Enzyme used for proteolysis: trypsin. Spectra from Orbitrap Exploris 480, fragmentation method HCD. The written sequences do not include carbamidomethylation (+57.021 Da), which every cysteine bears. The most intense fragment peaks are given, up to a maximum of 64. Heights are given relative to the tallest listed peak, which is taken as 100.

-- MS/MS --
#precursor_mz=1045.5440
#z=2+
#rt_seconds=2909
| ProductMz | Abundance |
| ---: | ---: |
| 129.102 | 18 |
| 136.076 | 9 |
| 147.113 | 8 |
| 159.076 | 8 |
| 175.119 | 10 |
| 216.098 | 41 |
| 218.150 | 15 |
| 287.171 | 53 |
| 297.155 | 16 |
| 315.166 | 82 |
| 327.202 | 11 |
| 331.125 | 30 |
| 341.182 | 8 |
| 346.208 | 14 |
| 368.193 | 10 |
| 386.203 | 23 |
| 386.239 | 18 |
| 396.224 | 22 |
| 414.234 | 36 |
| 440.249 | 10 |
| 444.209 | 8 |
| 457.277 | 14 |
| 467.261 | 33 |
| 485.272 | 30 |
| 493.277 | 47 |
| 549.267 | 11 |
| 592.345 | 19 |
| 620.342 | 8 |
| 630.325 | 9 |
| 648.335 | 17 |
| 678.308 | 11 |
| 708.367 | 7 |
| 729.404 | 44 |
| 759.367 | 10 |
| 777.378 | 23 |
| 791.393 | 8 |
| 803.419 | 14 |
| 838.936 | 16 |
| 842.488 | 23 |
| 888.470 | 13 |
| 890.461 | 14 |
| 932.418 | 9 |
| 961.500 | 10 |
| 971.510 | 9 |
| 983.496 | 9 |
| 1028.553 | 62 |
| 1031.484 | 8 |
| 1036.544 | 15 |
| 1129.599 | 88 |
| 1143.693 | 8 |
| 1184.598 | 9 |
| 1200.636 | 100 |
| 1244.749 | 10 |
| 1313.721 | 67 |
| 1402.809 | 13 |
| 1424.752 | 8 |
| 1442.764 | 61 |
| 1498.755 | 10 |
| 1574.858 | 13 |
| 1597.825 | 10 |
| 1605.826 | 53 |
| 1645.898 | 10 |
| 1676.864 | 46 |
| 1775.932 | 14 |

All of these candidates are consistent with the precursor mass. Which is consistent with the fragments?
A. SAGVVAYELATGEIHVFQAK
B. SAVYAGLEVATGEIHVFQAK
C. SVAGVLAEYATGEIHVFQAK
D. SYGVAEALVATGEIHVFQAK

The answer is A. Matched b and y ions stand at 29 for A, 17 for B, 20 for C and 16 for D.

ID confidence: 99%
Fragment assignments:
m/z 129.10: y1-H2O+
m/z 136.08: immonium Y
m/z 147.11: y1+
m/z 159.08: b2+
m/z 216.10: b3+
m/z 218.15: y2+
m/z 287.17: a4+
m/z 297.16: b4-H2O+
m/z 315.17: b4+
m/z 327.20: internal AGVV
m/z 346.21: y3+
m/z 386.24: a5+
m/z 396.22: b5-H2O+
m/z 414.23: b5+
m/z 457.28: a6+
m/z 467.26: b6-H2O+
m/z 485.27: b6+
m/z 493.28: y4+
m/z 592.35: y5+
m/z 620.34: a7+
m/z 630.33: b7-H2O+
m/z 648.34: b7+
m/z 729.40: y6+
m/z 759.37: b8-H2O+
m/z 777.38: b8+
m/z 803.42: y14++
m/z 838.94: y15++
m/z 842.49: y7+
m/z 888.47: y16++
m/z 890.46: b9+
m/z 961.50: b10+
m/z 1028.55: y9+
m/z 1036.54: precursor-H2O++
m/z 1129.60: y10+
m/z 1200.64: y11+
m/z 1313.72: y12+
m/z 1424.75: y13-H2O+
m/z 1442.76: y13+
m/z 1498.76: b15+
m/z 1597.83: b16+
m/z 1605.83: y14+
m/z 1676.86: y15+
m/z 1775.93: y16+